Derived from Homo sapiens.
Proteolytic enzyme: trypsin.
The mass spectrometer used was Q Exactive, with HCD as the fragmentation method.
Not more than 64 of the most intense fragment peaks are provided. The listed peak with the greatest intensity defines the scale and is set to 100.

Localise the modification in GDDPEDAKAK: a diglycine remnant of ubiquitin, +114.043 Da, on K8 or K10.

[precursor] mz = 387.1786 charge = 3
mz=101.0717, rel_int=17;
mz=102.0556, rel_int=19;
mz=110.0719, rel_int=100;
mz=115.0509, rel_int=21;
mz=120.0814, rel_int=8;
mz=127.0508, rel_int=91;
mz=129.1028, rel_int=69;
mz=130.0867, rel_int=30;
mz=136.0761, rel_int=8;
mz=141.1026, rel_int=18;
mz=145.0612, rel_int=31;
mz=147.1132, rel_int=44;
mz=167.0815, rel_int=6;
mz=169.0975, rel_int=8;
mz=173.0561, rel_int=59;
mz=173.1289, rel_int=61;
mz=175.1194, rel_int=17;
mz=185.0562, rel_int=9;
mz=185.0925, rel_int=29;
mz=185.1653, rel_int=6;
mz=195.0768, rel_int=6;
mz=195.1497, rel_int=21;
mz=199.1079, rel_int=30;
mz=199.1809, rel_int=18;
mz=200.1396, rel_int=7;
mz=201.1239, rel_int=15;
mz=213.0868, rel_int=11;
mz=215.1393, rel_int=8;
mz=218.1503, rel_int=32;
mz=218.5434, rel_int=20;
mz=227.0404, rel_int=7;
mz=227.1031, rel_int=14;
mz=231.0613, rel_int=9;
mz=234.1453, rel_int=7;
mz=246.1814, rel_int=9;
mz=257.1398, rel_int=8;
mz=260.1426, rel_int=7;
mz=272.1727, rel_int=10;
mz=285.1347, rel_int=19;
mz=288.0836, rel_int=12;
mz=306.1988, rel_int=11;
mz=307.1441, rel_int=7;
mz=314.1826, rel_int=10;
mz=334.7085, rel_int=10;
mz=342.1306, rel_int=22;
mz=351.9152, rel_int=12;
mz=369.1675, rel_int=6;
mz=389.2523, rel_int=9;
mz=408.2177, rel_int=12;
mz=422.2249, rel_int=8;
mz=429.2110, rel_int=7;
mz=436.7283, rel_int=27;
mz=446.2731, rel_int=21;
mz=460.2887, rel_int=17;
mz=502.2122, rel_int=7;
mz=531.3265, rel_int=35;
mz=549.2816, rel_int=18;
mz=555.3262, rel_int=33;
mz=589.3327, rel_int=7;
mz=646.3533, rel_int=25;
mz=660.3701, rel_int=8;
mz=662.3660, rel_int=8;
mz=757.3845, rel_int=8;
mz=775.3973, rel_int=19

The peptide is GDDPEDAK[GG]AK; the site is K8. On the basis of y1 at 147.1132 and y2 at 218.1503, the site that fits is K8, not K10.

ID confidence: 99%
Fragment assignments: 147.1132 (y1); 218.1503 (y2); 460.2887 (y3); 531.3265 (y4); 646.3533 (y5); 775.3973 (y6); 436.7283 (y7(2+)); 173.0561 (b2); 288.0836 (b3); 129.1028 (y1-H2O); 130.0867 (y1-NH3); 200.1396 (y2-H2O); 201.1239 (y2-NH3); 757.3845 (y6-H2O); 145.0612 (a2); 342.1306 (internal-DPE); 429.2110 (internal-DAK[GG]); 102.0556 (imm E)